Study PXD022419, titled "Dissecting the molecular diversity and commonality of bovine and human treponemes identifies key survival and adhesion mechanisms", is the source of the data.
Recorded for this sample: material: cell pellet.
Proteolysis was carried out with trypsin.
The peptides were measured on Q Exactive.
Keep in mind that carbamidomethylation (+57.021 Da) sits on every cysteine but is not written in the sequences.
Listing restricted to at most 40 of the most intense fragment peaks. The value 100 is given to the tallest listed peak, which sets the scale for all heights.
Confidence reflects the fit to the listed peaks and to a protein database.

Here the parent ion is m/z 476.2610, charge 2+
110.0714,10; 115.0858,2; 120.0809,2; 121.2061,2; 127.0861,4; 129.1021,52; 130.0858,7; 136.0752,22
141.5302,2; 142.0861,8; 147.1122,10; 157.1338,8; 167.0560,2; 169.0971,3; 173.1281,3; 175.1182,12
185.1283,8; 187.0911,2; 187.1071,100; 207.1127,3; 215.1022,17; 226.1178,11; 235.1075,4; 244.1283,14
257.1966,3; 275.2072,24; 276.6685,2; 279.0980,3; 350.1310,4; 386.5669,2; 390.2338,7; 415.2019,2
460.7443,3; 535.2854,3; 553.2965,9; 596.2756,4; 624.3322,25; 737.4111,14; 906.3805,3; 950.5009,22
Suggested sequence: DVIAYDKK
How sure: 0.99
Chemical formula: C43H70N10O14
Theoretical neutral mass: 950.5073 Da
Precursor mass error: +0.2 ppm
Bond coverage: 6 of 7
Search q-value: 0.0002
From protein: Lipoprotein (HMPREF9195_02198, A0AA87NQJ5)
Neutral mass: 950.507 Da
Residues the ladder does not order: D1-V2
Peak assignments:
- 147.1122: y1
- 275.2072: y2
- 390.2338: y3
- 553.2965: y4
- 624.3322: y5
- 737.4111: y6
- 215.1022: b2
- 129.1021: y1-H2O
- 130.0858: y1-NH3
- 257.1966: y2-H2O
- 535.2854: y4-H2O
- 187.1071: a2
- 157.1338: int(IA-CO)
- 185.1283: int(IA)
- 207.1127: int(AY-CO)
- 235.1075: int(AY)
- 244.1283: int(DK)
- 279.0980: int(YD)
- 350.1310: int(AYD)
- 136.0752: imm Y